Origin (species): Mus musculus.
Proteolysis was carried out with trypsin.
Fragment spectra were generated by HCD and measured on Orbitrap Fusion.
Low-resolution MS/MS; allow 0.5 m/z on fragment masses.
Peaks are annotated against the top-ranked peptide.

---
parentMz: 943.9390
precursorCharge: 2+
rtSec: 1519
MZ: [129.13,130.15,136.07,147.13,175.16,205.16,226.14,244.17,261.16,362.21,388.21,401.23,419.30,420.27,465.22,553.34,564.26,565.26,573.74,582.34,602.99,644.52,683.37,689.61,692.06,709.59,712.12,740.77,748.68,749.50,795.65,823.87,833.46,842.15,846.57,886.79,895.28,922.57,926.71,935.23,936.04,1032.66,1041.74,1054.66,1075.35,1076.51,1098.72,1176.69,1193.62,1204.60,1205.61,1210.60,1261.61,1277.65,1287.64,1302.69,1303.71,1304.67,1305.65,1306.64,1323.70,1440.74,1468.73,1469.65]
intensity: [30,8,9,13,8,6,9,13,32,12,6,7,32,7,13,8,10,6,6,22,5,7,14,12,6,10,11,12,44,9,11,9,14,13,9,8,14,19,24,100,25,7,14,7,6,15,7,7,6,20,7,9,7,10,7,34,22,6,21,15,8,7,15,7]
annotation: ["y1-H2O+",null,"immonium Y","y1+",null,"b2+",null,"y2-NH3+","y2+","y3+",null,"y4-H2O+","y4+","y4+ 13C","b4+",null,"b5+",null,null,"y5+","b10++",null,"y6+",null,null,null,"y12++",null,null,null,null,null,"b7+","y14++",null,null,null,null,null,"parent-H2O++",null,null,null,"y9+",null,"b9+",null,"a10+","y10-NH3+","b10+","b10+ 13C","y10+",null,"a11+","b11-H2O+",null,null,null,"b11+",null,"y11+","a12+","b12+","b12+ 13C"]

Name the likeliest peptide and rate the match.
TCMEVLRENQTYGTNK
Confidence: 0.99

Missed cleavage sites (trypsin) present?
Total missed: 1 (after R7).

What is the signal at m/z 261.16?
The ion observed at m/z 261.16 is y2+. It represents the last 2 residues (NK), charge 1+.

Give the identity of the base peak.
The m/z 935.23 peak is parent-H2O++, meaning the whole peptide after loss of water.